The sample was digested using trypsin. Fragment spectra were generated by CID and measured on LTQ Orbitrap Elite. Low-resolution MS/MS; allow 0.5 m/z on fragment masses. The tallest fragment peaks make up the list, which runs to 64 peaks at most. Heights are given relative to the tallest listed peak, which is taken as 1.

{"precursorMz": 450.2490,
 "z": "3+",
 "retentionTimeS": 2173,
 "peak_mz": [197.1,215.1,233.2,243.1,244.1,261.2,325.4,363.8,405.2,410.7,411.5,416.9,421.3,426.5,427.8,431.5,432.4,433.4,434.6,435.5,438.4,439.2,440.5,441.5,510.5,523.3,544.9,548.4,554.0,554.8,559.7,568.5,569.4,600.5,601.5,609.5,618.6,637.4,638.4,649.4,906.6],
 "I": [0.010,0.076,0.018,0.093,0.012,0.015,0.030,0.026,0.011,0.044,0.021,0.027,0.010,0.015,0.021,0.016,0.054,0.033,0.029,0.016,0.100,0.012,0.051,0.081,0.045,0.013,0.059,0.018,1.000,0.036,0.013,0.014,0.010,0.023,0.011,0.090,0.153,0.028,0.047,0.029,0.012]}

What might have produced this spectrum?
LESISGITSDKAK (99%)

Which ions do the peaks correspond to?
[(215.1, "a2"), (243.1, "b2"), (325.4, "y6 2+"), (510.5, "y10 2+"), (544.9, "y11-H2O 2+"), (554.0, "y11 2+"), (609.5, "y12-H2O 2+"), (618.6, "y12 2+"), (649.4, "y6")]

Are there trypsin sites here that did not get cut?
The count is 1, after K11.

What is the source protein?
Ribonuclease Y (rny, Q18BJ3), residues 137 to 149.

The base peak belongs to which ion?
The peak at m/z 554.0 belongs to y11 2+, i.e. the last 11 residues (SISGITSDKAK), charge 2+.